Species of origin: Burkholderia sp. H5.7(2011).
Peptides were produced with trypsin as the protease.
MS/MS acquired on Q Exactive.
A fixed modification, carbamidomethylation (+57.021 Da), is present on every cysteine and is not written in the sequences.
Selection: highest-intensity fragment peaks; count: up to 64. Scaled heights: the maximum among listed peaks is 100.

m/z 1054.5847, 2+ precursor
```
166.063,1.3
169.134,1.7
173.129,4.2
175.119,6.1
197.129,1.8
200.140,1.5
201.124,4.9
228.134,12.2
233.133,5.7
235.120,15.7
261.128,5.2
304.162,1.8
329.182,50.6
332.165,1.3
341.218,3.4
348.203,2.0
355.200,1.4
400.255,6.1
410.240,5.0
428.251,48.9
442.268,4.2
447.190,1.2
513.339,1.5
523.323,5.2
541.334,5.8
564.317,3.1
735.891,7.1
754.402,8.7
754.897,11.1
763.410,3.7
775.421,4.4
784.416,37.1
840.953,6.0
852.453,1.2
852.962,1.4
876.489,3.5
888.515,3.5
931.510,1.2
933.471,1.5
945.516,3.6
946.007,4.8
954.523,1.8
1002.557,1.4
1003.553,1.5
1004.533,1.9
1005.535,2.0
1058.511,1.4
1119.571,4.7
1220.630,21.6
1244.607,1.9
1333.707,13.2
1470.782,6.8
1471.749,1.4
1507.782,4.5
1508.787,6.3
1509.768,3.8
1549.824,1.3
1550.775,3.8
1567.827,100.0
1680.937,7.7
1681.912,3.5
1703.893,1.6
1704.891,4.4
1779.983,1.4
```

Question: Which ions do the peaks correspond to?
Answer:
175.12,y1 +R
304.16,y2 +E
564.32,y4 +FI
763.41,y6 +QA
876.49,y7 +I
1005.54,y8 +E
1119.57,y9 +N
1220.63,y10 +T
1333.71,y11 +I
1470.78,y12 +H
735.89,y12++
1567.83,y13 +P
784.42,y13++
840.95,y14++ +I
1779.98,y15 +V
954.52,y16++ +Q
201.12,b2 +TV
329.18,b3 +Q
428.25,b4 +V
541.33,b5 +I
1549.82,y13-H2O
1550.78,y13-NH3
775.42,y13-H2O++
945.52,y16-H2O++
946.01,y16-NH3++
410.24,b4-H2O
523.32,b5-H2O
173.13,a2
400.26,a4
513.34,a5
200.14,int VQ-CO
228.13,int VQ
235.12,int PH
341.22,int QVI
348.20,int IPH

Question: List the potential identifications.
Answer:
1. TVQVIPHITNEIQAFIER: almost certain, 99%

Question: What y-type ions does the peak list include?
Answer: y1, y2, y4, y6, y7, y8, y9, y10, y11, y12, y13, y14, y15 and y16.

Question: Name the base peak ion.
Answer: The peak at m/z 1567.827 comes from y13, that is, the last 13 residues (PHITNEIQAFIER), charge 1+.

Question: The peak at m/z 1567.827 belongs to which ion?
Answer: mz=1567.827; ion=y13; description=the last 13 residues (PHITNEIQAFIER), charge 1+